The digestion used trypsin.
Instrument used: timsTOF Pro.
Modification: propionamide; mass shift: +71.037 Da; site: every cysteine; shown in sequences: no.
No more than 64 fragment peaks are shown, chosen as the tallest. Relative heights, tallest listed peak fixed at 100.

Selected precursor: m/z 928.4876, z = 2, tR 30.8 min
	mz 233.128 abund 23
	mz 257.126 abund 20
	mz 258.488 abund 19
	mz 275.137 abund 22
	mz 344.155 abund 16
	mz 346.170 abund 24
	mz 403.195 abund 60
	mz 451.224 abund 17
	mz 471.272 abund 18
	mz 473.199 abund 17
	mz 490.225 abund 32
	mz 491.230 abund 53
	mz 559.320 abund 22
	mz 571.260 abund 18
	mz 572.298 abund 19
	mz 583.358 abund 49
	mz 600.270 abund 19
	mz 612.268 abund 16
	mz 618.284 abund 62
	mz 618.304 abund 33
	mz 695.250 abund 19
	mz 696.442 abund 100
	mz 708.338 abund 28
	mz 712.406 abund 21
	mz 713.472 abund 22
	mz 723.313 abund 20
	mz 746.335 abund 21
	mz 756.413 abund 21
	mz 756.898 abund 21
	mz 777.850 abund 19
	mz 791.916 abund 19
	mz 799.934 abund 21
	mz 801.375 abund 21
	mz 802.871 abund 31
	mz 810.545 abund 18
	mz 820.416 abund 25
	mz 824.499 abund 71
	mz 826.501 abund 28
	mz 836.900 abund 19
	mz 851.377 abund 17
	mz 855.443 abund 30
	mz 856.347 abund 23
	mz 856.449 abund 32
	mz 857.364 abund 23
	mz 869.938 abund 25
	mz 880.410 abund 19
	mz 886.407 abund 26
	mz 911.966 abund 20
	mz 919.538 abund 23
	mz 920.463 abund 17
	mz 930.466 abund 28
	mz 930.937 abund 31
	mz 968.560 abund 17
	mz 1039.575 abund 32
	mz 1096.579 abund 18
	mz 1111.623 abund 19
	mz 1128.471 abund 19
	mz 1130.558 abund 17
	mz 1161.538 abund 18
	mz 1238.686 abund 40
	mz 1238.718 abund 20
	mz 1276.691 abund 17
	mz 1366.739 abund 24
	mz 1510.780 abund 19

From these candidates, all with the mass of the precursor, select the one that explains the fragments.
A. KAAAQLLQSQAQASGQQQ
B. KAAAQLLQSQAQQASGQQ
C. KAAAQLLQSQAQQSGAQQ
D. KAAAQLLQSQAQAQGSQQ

Answer: C, KAAAQLLQSQAQQSGAQQ. b and y ions matched to peaks: 10 for A, 11 for B, 14 for C and 9 for D.

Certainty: near certain
Assigned peaks: 257.126 is y2-H2O, 275.137 is y2, 344.155 is internal-QSQ, 346.170 is y3, 403.195 is y4, 473.199 is y5-NH3, 490.225 is y5, 583.358 is b6, 600.270 is y6-H2O, 618.284 is y6, 696.442 is b7, 746.335 is y7, 824.499 is b8, 855.443 is b17(2+), 1039.575 is b10, 1238.686 is b12, 1366.739 is b13, 1510.780 is b15